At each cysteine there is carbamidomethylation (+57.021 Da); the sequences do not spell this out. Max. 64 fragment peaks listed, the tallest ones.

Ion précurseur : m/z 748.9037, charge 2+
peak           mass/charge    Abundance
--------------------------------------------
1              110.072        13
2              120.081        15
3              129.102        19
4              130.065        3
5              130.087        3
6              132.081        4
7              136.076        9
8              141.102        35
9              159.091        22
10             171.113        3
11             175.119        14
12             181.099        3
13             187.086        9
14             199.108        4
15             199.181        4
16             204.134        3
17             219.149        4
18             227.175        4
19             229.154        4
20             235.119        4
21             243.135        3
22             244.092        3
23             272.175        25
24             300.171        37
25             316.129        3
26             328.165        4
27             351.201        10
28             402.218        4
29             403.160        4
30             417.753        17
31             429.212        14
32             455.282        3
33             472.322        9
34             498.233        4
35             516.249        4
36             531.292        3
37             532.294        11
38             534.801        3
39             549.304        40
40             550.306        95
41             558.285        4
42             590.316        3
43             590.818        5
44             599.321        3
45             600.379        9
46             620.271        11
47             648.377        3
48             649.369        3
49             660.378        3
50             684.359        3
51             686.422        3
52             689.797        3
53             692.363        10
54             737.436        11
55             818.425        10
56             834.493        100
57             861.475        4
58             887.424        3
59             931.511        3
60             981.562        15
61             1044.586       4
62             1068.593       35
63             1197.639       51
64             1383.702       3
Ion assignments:
* 175.119 = y1 +R
* 472.322 = y4 +ALL
* 600.379 = y5 +Q
* 737.436 = y6 +H
* 834.493 = y7 +P
* 417.753 = y7 2+
* 981.562 = y8 +F
* 1068.593 = y9 +S
* 534.801 = y9 2+
* 1197.639 = y10 +E
* 599.321 = y10 2+
* 1383.702 = y11 +W
* 692.363 = y11 2+
* 300.171 = b2 +IW
* 429.212 = b3 +E
* 516.249 = b4 +S
* 590.316 = y10-H2O 2+
* 498.233 = b4-H2O
* 272.175 = a2
* 199.181 = int LL-CO
* 227.175 = int LL
* 235.119 = int PH
* 316.129 = int WE
* 403.160 = int WES
* 660.378 = int PHQALL
* 110.072 = imm H
* 120.081 = imm F
* 159.091 = imm W
Candidate: IWESFPHQALLR
Assignment confidence: 99%
Calculated monoisotopic mass: 1495.7936 Da | Cleavages seen: 9 of 11

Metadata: Sample organism: Homo sapiens. Recorded for this sample: run type: fraction series; strain: Hep3B; material: cells; health: hepatocellular carcinoma; method: Q Exactive, data-dependent LC-MS/MS; fraction: fraction 18. Ions fragmented via HCD.